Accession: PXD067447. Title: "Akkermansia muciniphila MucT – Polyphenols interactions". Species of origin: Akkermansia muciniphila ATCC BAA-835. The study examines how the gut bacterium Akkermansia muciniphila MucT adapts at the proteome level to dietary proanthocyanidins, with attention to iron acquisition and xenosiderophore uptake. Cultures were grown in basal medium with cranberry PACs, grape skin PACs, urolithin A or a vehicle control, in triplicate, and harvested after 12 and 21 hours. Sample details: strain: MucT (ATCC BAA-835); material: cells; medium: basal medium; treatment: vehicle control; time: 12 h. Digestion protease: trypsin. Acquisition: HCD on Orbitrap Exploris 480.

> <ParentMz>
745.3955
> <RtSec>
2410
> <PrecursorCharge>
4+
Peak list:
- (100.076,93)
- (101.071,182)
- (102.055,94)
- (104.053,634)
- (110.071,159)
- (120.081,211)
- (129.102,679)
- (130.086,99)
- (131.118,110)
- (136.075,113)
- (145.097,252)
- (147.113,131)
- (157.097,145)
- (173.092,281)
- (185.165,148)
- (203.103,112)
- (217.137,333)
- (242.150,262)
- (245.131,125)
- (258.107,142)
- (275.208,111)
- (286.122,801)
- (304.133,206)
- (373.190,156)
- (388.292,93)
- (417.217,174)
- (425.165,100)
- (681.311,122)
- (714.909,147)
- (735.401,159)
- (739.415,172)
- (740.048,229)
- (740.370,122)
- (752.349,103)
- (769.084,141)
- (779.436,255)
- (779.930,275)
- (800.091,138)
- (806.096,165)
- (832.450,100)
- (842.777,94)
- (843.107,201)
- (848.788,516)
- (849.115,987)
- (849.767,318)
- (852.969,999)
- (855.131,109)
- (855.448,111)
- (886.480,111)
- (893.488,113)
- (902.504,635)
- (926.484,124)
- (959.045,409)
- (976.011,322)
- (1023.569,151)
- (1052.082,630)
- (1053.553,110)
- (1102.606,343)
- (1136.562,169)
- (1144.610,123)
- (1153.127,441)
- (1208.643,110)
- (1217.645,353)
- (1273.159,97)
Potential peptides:
1) ATMLQETTGELVFEVDRDANKIEIKK [99%]
Calculated mass: 2977.5430 Da; Error: +3.3 ppm; Matched intensity: 65%; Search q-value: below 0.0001; Organism: Akkermansia muciniphila; Neutral mass: 2977.553 Da
Peak labels:
852.969	y(14)++
286.122	b(3)-H2O+
129.102	y(1)-H2O+
902.504	y(15)++
104.053	imm. M
1052.082	y(18)++
1153.127	y(20)++
959.045	y(16)++
1217.645	y(21)++
1102.606	y(19)++
217.137	int(ML-CO)
173.092	b(2)+
242.150	int(LQ)
779.436	y(13)++
145.097	a(2)+
120.081	imm. F
304.133	b(3)+
101.071	imm. Q
417.217	b(4)+
735.401	y(19)+++
373.190	int(MLQ)
1023.569	y(17)++
714.909	y(12)++
258.107	int(QE)
769.084	y(20)+++
147.113	y(1)+
245.131	int(ML)
1144.610	y(20)-NH3++
893.488	y(15)-H2O++
203.103	int(TT)
275.208	y(2)+
1208.643	y(21)-H2O++
130.086	y(1)-NH3+
1273.159	y(22)-NH3++
102.055	imm. E
388.292	y(3)+